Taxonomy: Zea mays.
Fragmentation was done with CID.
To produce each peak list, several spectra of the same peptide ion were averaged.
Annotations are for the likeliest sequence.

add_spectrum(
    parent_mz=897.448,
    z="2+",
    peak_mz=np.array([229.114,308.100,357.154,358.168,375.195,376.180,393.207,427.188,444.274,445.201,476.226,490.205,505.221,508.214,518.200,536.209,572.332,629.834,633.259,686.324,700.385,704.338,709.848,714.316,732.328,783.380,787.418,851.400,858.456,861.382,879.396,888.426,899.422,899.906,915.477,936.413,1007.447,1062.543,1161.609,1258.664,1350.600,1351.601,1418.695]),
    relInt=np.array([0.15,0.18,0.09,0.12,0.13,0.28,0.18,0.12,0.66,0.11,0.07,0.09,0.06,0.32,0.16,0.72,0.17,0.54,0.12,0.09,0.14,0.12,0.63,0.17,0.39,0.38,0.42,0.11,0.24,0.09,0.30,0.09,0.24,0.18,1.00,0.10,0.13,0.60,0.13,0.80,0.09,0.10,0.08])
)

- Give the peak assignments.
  {"y4": 444.27, "y5 +Q": 572.33, "y6 +Q": 700.39, "y7 +S": 787.42, "y8 +A": 858.46, "y9 +G": 915.48, "y10 +F": 1062.54, "y11 +V": 1161.61, "y12 +P": 1258.66, "y12^2+": 629.83, "y13 +C(+57.02)": 1418.70, "y13^2+": 709.85, "y14^2+ +F": 783.38, "b2 +EV": 229.11, "b3 +F": 376.18, "b4 +C(+57.02)": 536.21, "b5 +P": 633.26, "b6 +V": 732.33, "b7 +F": 879.40, "b8 +G": 936.41, "b9 +A": 1007.45, "b12 +SQQ": 1350.60, "b3-H2O": 358.17, "b4-H2O": 518.20, "b6-H2O": 714.32, "b7-H2O": 861.38, "a4": 508.21, "a6": 704.34, "a7": 851.40, "parent-H2O^2+": 888.43, "internal FC(+57.02)": 308.10, "internal C(+57.02)PV": 357.15, "internal VFGA": 375.20, "b12 isotope": 1351.60}

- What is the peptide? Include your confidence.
  EVFC(+57.02)PVFGASQQPISK 99%

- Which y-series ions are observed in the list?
  y4, y5, y6, y7, y8, y9, y10, y11, y12, y13 and y14.

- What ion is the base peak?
  m/z 915.477 represents y9, namely the last 9 residues (GASQQPISK), charge 1+.